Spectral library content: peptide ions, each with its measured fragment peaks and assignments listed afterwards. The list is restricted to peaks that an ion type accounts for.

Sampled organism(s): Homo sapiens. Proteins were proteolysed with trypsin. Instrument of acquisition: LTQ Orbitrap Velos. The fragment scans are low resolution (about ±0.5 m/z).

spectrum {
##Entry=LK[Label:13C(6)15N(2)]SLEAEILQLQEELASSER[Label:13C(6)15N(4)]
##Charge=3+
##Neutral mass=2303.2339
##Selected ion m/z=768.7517
401.2 = 37 (y3),
488.2 = 100 (y4),
489.2 = 23 (y4 isotope),
558.4 = 12 (b10-H2O 2+),
559.3 = 99 (y5),
560.3 = 20 (y5 isotope),
567.5 = 21 (b10 2+),
632.5 = 40 (b6-H2O),
650.4 = 36 (y11 2+ or b6),
672.4 = 55 (y6),
688.1 = 36 (b12 2+),
707.1 = 38 (y12 2+),
751.5 = 41 (a7),
752.6 = 44 (b13 2+),
801.4 = 53 (y7),
802.4 = 21 (y7 isotope),
817.2 = 48 (b14 2+),
873.7 = 48 (b15 2+),
892.5 = 40 (b8),
930.4 = 84 (y8),
931.4 = 37 (y8 isotope),
952.8 = 43 (b17 2+),
1005.5 = 24 (b9),
1006.5 = 14 (b9 isotope),
1058.4 = 34 (y9),
1059.5 = 23 (y9 isotope),
1133.6 = 21 (b10),
1134.6 = 18 (b10 isotope),
1171.5 = 20 (y10),
1172.6 = 17 (y10 isotope),
1246.7 = 11 (b11)
}
Match probability: 0.99

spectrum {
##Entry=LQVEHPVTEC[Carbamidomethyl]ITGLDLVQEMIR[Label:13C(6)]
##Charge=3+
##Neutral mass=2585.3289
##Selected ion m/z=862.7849
294.1 = 11 (y2),
554.3 = 40 (y4),
555.4 = 11 (y4 isotope),
597.4 = 19 (b10 2+),
682.3 = 77 (y5),
683.4 = 29 (y5 isotope),
704.5 = 29 (b12 2+ or b6),
732.7 = 32 (b13 2+),
781.4 = 60 (y6),
789.4 = 66 (b14 2+),
894.5 = 46 (y7),
903.5 = 58 (b16 2+),
952.7 = 48 (b17 2+),
1009.5 = 77 (y8),
1017.1 = 69 (b18 2+),
1081.7 = 36 (b19 2+),
1138.1 = 21 (b20-H2O 2+),
1147.1 = 92 (b20 2+),
1179.4 = 33 (y10),
1194.6 = 23 (b21-H2O 2+),
1203.7 = 100 (b21 2+),
1280.6 = 20 (y11),
1306.6 = 15 (b11),
1307.5 = 12 (b11 isotope)
}
Match probability: 0.99